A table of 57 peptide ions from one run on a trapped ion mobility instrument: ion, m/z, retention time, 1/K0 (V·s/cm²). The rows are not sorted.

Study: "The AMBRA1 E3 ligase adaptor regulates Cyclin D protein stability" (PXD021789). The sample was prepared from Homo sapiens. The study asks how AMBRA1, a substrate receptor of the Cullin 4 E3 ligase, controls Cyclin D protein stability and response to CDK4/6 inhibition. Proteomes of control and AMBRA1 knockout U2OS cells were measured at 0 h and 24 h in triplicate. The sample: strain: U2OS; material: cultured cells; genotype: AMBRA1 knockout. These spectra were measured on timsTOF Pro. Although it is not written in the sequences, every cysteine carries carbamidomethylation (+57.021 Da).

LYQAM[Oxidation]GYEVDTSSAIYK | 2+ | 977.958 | 18.5 min | 1.176
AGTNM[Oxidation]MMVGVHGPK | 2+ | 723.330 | 10.9 min | 1.038
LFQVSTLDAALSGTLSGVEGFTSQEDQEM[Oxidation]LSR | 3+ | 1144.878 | 37.6 min | 1.151
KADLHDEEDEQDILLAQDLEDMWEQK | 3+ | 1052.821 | 31.9 min | 1.061
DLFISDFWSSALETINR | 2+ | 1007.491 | 41.5 min | 1.180
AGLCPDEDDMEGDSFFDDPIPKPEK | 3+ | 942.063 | 24.7 min | 1.077
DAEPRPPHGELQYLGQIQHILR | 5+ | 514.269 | 24.9 min | 0.863
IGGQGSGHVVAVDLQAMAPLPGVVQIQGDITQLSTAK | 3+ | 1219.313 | 35.2 min | 1.182
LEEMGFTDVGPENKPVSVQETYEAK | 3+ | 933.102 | 20.8 min | 1.037
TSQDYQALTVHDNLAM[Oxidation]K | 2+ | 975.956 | 14.9 min | 1.186
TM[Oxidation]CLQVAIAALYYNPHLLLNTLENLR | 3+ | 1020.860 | 41.8 min | 1.092
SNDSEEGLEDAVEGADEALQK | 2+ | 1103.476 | 23.8 min | 1.190
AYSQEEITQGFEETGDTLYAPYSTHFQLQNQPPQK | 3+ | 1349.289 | 27.2 min | 1.182
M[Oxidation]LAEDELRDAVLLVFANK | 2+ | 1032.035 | 35.9 min | 1.261
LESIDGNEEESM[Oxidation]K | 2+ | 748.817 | 7.6 min | 0.992
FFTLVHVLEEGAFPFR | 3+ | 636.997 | 36.1 min | 0.910
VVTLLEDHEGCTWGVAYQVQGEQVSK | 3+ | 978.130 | 42.2 min | 1.203
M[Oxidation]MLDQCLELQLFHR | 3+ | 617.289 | 26.2 min | 0.877
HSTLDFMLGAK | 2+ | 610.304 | 19.8 min | 0.930
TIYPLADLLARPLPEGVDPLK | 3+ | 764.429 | 34.8 min | 0.924
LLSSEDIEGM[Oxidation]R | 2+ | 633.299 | 12.7 min | 0.920
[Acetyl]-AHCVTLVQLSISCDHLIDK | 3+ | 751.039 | 26.2 min | 1.031
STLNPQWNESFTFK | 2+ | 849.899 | 23.4 min | 1.081
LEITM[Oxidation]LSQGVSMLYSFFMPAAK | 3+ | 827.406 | 44.7 min | 1.040
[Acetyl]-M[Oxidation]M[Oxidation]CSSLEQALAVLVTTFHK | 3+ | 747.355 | 42.9 min | 0.991
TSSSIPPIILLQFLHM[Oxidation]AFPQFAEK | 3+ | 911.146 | 44.1 min | 1.038
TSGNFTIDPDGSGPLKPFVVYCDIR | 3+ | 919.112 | 31.3 min | 1.181
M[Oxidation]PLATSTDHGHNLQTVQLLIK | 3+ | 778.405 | 20.4 min | 0.982
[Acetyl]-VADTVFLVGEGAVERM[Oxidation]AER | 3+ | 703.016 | 32.0 min | 0.898
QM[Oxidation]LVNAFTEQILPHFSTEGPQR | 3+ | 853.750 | 29.4 min | 1.021
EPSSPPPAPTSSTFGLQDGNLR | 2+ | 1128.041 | 20.1 min | 1.245
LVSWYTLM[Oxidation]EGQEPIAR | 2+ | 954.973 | 24.6 min | 1.156
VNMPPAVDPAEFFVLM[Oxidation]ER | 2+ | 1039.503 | 33.9 min | 1.195
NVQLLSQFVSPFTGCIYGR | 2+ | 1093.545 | 34.2 min | 1.237
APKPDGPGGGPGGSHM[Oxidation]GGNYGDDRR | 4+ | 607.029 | 15.2 min | 0.883
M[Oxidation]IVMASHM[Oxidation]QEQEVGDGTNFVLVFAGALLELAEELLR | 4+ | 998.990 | 47.3 min | 1.146
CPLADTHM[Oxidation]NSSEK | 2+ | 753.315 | 1.5 min | 1.013
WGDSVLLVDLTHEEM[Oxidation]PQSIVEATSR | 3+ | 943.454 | 30.4 min | 1.020
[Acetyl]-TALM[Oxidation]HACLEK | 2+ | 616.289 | 15.9 min | 0.940
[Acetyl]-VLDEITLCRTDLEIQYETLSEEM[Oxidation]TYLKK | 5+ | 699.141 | 37.9 min | 0.935
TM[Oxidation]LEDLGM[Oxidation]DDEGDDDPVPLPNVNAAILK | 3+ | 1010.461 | 29.5 min | 1.060
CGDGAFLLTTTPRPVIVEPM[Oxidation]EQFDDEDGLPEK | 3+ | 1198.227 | 28.3 min | 1.143
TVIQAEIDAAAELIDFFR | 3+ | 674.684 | 46.2 min | 0.964
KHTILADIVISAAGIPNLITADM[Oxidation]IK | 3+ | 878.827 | 36.0 min | 1.029
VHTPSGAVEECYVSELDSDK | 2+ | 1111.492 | 18.2 min | 1.234
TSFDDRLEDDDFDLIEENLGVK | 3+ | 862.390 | 30.3 min | 0.958
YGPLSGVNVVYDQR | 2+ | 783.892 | 20.8 min | 1.041
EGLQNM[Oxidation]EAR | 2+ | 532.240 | 0.3 min | 0.862
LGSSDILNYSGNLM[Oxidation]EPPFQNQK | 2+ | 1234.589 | 24.7 min | 1.268
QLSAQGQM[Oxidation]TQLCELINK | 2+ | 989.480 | 20.6 min | 1.208
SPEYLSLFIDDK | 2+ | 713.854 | 27.5 min | 1.014
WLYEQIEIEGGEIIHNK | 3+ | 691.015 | 27.0 min | 0.972
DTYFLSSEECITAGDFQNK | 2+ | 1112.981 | 24.1 min | 1.239
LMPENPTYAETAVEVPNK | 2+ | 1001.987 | 19.7 min | 1.182
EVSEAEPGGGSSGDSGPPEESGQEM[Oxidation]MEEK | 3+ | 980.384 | 11.1 min | 0.998
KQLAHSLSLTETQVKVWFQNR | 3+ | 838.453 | 25.4 min | 0.999
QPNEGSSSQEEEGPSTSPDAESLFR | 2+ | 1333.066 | 18.5 min | 1.268